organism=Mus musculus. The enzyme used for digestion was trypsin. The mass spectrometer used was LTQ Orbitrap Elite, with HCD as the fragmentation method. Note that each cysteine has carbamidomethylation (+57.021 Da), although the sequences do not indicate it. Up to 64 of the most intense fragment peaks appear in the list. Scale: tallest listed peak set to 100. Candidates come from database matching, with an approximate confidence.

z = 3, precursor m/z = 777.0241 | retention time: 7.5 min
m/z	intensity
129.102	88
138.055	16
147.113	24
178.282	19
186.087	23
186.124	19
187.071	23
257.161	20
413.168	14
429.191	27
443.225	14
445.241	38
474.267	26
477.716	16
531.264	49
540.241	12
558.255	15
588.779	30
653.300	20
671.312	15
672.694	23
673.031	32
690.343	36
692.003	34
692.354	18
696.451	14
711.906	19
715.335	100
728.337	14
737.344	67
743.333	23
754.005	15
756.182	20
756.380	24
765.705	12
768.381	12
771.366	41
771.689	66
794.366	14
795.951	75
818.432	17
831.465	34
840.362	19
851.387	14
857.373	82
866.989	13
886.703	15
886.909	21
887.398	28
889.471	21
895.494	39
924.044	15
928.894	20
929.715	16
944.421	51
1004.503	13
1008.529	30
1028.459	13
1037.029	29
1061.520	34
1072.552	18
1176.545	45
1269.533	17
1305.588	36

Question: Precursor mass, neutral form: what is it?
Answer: 2328.050 Da, where the mass equals 3 times (m/z − 1.00728).

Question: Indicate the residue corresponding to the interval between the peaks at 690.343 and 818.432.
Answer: The distance between the peaks is 128.089, which fits the residue mass of lysine (K), 128.095.

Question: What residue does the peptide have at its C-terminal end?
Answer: K, lysine.

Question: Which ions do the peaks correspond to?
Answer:
- 129.102: y1-H2O
- 147.113: y1
- 187.071: b2
- 257.161: y2-H2O
- 429.191: b9²⁺
- 443.225: b5
- 445.241: y8²⁺
- 474.267: y4
- 477.716: b10²⁺
- 531.264: y10²⁺
- 540.241: b6-H2O
- 558.255: b6
- 690.343: y6
- 715.335: a8
- 728.337: y14-NH3²⁺
- 743.333: b8
- 818.432: y7
- 857.373: b9
- 889.471: y8
- 1004.503: y9
- 1061.520: y10

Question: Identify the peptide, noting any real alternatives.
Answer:
1. ADAGKDANNPAENGDAKTDQAQK (prob. 99%)

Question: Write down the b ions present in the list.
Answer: b2, b5, b6, b8, b9 and b10.

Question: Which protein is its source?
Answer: Non-histone chromosomal protein HMG-17 (Hmgn2, P09602), residues 60 to 82.

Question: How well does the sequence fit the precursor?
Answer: Calculation gives m/z 777.0265, hence an error of -3.1 ppm.

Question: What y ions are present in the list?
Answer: y1, y4, y6, y7, y8, y9 and y10.